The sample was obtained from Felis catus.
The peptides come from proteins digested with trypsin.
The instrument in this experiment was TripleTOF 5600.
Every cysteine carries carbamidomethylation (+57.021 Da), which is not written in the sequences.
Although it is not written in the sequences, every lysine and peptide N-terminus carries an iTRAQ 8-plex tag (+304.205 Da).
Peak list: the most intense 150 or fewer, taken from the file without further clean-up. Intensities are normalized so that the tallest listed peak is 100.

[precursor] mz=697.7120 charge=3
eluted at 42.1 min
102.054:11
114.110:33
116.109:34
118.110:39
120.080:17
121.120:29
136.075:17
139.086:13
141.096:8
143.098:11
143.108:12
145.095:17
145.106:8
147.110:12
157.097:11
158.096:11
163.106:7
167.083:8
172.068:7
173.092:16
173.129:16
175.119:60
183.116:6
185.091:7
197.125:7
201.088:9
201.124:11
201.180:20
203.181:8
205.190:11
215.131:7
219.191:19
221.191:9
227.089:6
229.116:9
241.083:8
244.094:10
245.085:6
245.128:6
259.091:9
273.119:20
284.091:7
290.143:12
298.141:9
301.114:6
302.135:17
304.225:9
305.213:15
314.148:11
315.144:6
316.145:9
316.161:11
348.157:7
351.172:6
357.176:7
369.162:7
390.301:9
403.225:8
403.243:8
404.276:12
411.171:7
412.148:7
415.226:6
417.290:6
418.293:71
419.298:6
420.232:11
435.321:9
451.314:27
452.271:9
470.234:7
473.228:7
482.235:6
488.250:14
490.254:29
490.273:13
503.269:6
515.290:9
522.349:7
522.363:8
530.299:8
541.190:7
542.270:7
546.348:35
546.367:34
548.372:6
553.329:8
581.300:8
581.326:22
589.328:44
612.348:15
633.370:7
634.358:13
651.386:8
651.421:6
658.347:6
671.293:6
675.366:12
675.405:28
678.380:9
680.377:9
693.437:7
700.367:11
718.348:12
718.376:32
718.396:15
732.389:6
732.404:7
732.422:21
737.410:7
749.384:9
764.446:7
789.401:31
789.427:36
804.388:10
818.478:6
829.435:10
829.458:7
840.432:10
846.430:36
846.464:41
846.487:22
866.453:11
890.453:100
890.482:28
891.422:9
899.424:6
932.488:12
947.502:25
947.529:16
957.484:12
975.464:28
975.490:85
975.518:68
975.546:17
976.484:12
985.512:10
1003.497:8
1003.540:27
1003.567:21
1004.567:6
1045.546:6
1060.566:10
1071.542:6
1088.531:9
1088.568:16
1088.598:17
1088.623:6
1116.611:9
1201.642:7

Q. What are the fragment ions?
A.
| m/z | ion |
|---|---|
| 102.05 | imm(E) |
| 114.11 | tag reporter |
| 116.11 | tag reporter |
| 118.11 | tag reporter |
| 121.12 | tag reporter |
| 175.12 | y1 |
| 273.12 | y2-NH3 |
| 290.14 | y2 |
| 301.11 | int. EGN |
| 302.14 | int. TAE |
| 305.21 | intact tag |
| 351.17 | y6-NH3++ |
| 357.18 | int. NEL |
| 390.30 | a1 |
| 403.23 | y3 |
| 418.29 | b1 |
| 419.30 | b1 iso1 |
| 473.23 | y4-NH3 |
| 490.25 | y4 |
| 546.35 | b2 |
| 589.33 | y5 |
| 675.41 | b3 |
| 700.37 | y6-H2O |
| 718.38 | y6 |
| 732.42 | b4 |
| 789.40 | y7 |
| 829.44 | b5-NH3 |
| 846.46 | b5 |
| 890.45 | y8 |
| 947.50 | a6 |
| 957.48 | b6-H2O |
| 975.52 | b6 |
| 985.51 | y9-H2O |
| 1003.54 | y9 |
| 1071.54 | b7-NH3 |
| 1088.60 | b7 |
| 1116.61 | y10 |

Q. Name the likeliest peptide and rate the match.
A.
1. LQEGNELLTAEVSIDR	99%

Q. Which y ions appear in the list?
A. y1, y2, y3, y4, y5, y6, y7, y8, y9 and y10.